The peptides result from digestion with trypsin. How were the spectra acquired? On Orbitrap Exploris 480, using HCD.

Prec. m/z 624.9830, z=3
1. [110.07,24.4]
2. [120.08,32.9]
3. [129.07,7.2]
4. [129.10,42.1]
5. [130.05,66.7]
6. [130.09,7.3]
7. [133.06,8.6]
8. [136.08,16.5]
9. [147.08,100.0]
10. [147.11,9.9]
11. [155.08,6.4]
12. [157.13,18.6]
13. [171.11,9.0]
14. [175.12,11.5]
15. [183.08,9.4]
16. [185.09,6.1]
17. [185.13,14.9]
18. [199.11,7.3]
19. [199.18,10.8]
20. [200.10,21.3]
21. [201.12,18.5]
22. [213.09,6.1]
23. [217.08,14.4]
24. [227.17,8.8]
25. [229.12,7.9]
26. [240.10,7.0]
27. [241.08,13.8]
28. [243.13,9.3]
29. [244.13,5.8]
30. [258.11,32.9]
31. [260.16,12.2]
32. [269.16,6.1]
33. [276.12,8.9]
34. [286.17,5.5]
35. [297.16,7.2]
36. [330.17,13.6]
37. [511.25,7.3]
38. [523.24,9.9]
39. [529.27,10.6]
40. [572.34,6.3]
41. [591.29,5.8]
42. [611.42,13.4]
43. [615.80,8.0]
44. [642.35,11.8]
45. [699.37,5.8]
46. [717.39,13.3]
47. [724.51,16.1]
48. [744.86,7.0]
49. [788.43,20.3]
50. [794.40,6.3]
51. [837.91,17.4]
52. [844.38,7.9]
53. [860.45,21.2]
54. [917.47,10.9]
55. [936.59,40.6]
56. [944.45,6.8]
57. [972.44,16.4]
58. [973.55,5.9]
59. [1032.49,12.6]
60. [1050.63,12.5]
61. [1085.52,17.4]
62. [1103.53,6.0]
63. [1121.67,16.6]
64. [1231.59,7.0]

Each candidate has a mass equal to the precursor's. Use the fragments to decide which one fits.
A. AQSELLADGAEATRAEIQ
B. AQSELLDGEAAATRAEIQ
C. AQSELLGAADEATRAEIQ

Selected: C, AQSELLGAADEATRAEIQ.

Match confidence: 0.99
Peak labels:
mz,ion
147.08,y1+ +Q
260.16,y2+ +I
717.39,y6+
788.43,y7+ +A
917.47,y8+ +E
1032.49,y9+ +D
1103.53,y10+ +A
1231.59,y12+ +GA
200.10,b2+ +AQ
529.27,b5+ +SEL
642.35,b6+ +L
699.37,b7+ +G
1085.52,b11+
129.07,y1-H2O+
130.05,y1-NH3+
243.13,y2-NH3+
183.08,b2-NH3+
511.25,b5-H2O+
258.11,internal-AAD
330.17,internal-SEL